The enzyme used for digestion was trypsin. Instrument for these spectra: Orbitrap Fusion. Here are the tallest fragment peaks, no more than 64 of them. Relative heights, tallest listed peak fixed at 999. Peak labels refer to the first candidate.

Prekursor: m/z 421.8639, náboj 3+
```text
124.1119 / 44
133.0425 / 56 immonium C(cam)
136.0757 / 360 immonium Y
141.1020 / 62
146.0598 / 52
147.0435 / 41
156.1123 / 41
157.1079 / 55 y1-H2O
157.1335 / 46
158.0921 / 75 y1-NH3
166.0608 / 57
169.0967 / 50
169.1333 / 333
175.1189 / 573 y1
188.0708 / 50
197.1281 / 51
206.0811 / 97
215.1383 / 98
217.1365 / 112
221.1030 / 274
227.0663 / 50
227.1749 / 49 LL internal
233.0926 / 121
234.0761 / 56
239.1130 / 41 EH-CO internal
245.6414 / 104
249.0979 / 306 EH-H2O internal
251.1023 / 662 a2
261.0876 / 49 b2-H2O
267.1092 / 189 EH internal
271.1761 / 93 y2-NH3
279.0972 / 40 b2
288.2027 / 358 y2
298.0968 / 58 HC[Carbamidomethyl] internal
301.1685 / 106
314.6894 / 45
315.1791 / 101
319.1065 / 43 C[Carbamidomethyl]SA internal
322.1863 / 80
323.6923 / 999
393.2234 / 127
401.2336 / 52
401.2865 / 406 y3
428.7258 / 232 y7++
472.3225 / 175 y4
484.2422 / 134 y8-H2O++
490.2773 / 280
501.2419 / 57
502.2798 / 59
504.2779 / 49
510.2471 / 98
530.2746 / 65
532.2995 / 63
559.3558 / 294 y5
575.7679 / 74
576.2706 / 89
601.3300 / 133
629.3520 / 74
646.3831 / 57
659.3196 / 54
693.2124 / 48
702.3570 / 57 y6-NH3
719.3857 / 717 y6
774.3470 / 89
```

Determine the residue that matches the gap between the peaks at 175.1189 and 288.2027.
The gap equals 113.0838 and corresponds to leucine or isoleucine (L/I), which has a residue mass of 113.0841.

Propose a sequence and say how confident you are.
DYEHC[Carbamidomethyl]SALLR (confidence 99%)

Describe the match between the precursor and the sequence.
The theoretical value, m/z 421.8644, yields a relative error of -1.2 ppm.

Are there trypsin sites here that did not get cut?
No site was missed.